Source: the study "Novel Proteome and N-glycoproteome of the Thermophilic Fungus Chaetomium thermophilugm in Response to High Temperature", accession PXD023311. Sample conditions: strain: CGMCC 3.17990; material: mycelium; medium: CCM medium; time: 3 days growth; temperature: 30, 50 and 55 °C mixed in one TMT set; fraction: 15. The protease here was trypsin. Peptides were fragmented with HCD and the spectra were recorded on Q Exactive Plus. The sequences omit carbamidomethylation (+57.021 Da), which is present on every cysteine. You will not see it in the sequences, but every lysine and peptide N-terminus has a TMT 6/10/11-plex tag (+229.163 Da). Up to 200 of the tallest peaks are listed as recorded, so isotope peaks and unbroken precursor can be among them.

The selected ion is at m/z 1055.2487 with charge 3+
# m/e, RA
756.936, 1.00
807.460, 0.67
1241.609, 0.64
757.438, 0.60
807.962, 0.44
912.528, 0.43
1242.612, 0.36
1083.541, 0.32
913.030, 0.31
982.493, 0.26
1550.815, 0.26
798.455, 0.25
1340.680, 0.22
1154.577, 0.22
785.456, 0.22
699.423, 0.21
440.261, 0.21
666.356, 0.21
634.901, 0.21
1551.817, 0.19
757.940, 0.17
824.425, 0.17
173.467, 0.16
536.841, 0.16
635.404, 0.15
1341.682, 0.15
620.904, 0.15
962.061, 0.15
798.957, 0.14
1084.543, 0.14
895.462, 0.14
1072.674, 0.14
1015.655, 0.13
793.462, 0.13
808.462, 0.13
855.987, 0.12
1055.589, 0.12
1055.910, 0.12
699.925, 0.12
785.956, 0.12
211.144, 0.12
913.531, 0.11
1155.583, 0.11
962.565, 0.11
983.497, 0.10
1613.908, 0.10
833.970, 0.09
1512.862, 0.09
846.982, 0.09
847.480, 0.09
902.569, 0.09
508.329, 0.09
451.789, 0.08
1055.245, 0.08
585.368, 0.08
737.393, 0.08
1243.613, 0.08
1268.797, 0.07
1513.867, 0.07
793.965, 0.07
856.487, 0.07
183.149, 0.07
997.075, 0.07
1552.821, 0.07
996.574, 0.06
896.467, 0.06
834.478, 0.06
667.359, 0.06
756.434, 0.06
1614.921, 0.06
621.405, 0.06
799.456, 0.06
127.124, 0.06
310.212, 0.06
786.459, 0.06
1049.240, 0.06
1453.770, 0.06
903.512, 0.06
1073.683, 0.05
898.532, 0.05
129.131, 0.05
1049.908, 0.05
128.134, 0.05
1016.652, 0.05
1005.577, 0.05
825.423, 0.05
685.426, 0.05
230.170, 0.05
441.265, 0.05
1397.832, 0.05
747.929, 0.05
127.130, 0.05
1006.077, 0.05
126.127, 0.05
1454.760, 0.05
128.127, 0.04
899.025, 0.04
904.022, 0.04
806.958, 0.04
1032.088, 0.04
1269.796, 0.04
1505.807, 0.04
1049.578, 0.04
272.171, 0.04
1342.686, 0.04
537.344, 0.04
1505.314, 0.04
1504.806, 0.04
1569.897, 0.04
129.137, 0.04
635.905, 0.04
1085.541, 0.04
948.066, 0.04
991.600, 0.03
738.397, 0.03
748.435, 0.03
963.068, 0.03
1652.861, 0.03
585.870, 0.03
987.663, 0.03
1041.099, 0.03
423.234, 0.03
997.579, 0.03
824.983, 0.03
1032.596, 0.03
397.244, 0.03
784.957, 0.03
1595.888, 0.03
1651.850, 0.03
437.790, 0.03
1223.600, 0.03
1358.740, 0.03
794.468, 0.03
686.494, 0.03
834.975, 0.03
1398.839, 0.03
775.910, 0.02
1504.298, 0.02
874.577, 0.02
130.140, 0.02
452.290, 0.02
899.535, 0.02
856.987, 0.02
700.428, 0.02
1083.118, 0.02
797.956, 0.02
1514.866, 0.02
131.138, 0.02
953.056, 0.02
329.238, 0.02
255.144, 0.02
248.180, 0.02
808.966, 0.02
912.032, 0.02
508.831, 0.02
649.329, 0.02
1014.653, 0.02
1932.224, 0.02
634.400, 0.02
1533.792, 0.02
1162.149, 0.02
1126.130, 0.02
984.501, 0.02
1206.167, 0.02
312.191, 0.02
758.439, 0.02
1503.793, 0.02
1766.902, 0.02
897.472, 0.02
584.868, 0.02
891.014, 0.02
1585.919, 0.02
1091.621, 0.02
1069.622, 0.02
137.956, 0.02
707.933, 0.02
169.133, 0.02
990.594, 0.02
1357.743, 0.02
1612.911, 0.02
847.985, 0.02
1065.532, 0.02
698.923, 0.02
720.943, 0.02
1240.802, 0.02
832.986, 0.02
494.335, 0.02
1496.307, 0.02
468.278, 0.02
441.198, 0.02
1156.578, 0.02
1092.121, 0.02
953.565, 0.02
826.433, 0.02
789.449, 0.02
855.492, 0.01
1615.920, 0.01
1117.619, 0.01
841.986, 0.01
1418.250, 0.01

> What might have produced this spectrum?
VKSELGPVEDTPLVSATSASAPEPAPR [0.99]

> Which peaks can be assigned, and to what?
126.127: reporter; 127.124: reporter; 127.130: reporter; 128.127: reporter; 128.134: reporter; 129.131: reporter; 129.137: reporter; 130.140: reporter; 131.138: reporter; 183.149: PL-28 internal; 211.144: PL internal; 230.170: whole tag; 255.144: y2-17; 272.171: y2; 310.212: PLV internal; 312.191: TPL internal; 329.238: b1; 397.244: PLVS internal; 423.234: y4-17; 440.261: y4; 441.198: PVED internal; 441.265: y4 M+1; 451.789: b4^2; 452.290: b4^2 M+1; 468.278: PLVSA internal; 508.329: b5^2; 508.831: b5^2 M+1; 536.841: b6^2; 537.344: b6^2 M+1; 585.368: b7^2; 585.870: b7^2 M+1; 634.901: b8^2; 635.404: b8^2 M+1; 635.905: b8^2 M+2; 649.329: y6-17; 666.356: y6; 667.359: y6 M+1; 686.494: b2; 699.423: b9^2; 699.925: b9^2 M+1; 700.428: b9^2 M+2; 737.393: y7; 738.397: y7 M+1; 747.929: b10-18^2; 748.435: b10-18^2 M+1; 756.936: b10^2; 757.438: b10^2 M+1; 757.940: b10^2 M+2; 758.439: b10^2 M+3; 775.910: y16^2; 798.455: b11-18^2; 798.957: b11-18^2 M+1; 799.456: b11-18^2 M+2; 807.460: b11^2; 807.962: b11^2 M+1; 808.462: b11^2 M+2; 808.966: b11^2 M+3; 824.425: y8; 825.423: y8 M+1; 826.433: y8 M+2; 846.982: b12-18^2; 847.480: b12-18^2 M+1; 847.985: b12-18^2 M+2; 855.987: b12^2; 856.487: b12^2 M+1; 856.987: b12^2 M+2; 874.577: a4; 895.462: y9; 896.467: y9 M+1; 897.472: y9 M+2; 902.569: b4; 912.528: b13^2; 913.030: b13^2 M+1; 913.531: b13^2 M+2; 953.056: b14-18^2; 953.565: b14-18^2 M+1; 962.061: b14^2; 962.565: b14^2 M+1; 963.068: b14^2 M+2; 982.493: y10; 983.497: y10 M+1; 984.501: y10 M+2; 987.663: a5; 996.574: b15-18^2; 997.075: b15-18^2 M+1; 997.579: b15-18^2 M+2; 1005.577: b15^2; 1006.077: b15^2 M+1; 1015.655: b5; 1016.652: b5 M+1; 1032.088: b16-18^2; 1032.596: b16-18^2 M+1; 1041.099: b16^2; 1049.240: precursor-18^3; 1049.578: precursor-18^3 M+1; 1049.908: precursor-18^3 M+2; 1055.245: precursor^3; 1065.532: y11-18; 1072.674: b6; 1073.683: b6 M+1; 1083.541: y11; 1084.543: y11 M+1; 1085.541: y11 M+2; 1091.621: b17^2; 1092.121: b17^2 M+1; 1126.130: b18-18^2; 1154.577: y12; 1155.583: y12 M+1; 1156.578: y12 M+2; 1162.149: b19-17^2; 1223.600: y13-18; 1240.802: a8; 1241.609: y13; 1242.612: y13 M+1; 1243.613: y13 M+2; 1268.797: b8; 1269.796: b8 M+1; 1340.680: y14; 1341.682: y14 M+1; 1342.686: y14 M+2; 1397.832: b9; 1398.839: b9 M+1; 1418.250: y26^2; 1453.770: y15; 1512.862: b10; 1513.867: b10 M+1; 1514.866: b10 M+2; 1533.792: y16-17; 1550.815: y16; 1551.817: y16 M+1; 1552.821: y16 M+2; 1585.919: a11; 1595.888: b11-18; 1613.908: b11; 1614.921: b11 M+1; 1615.920: b11 M+2; 1651.850: y17; 1652.861: y17 M+1; 1766.902: y18

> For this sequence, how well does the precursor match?
With a calculated m/z of 1055.2465, the error comes to +2.0 ppm.

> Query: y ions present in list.
y2, y4, y6, y7, y8, y9, y10, y11, y12, y13, y14, y15, y16, y17, y18 and y26.